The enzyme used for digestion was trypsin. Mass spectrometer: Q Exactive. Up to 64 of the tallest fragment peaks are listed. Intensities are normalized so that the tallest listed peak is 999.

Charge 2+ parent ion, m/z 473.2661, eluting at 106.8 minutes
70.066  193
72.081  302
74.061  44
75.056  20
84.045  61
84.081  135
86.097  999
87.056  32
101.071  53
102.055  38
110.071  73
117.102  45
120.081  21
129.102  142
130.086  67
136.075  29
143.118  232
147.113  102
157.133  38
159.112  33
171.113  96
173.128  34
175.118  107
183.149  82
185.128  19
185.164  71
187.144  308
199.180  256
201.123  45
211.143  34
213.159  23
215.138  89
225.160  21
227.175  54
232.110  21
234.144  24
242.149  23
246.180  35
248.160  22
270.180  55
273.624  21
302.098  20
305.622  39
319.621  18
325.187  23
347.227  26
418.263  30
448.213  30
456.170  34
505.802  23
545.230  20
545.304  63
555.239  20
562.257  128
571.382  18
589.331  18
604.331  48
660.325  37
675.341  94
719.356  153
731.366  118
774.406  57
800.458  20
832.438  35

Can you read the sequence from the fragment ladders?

The precursor has m/z 473.2661 and charge 2+, which gives a neutral mass of 944.518 Da.

Stepping through the y ions from the C-terminus, beginning from water plus a proton (19.018):
y1 147.113: +128.095 = K
y2 246.180: +99.067 = V
y3 347.227: +101.047 = T
y4 418.263: +71.036 = A
y(n) 604.331: +186.068 = a gap (could be W, or A + D, or E + G, in either order)
y(n) 719.356: +115.025 = D
y(n) 832.438: +113.082 = L/I
Gap from the last y ion to MH+: 113.09 = L/I

So far the sequence reads LLD<186.068>ATVK, with masses in place of the unread parts. Any L could be I.

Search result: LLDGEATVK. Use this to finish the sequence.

186.068: GE, 186.064 by calculation
The whole peptide comes to 944.518 Da, against 944.518 measured.

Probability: 99%
Peak labels: immonium V (72.081); immonium T (74.061); immonium E-H2O (84.045); immonium K-NH3 (84.081); immonium L/I (86.097); immonium E (102.055); y1-H2O (129.102); y1-NH3 (130.086); y1 (147.113); a2 (199.180); y4-NH3^2 (201.123); b2 (227.175); y2 (246.180); internal DGE (302.098); y3 (347.227); y4 (418.263); y6 (604.331); y7 (719.356); y8 (832.438)
Probably mixed in: GIVINTGDR/2 at m/z 472.76, with b2 (171.113); y1 (175.118); b3 (270.180); y4 (448.213); y5 (562.257); y6 (675.341); y7 (774.406)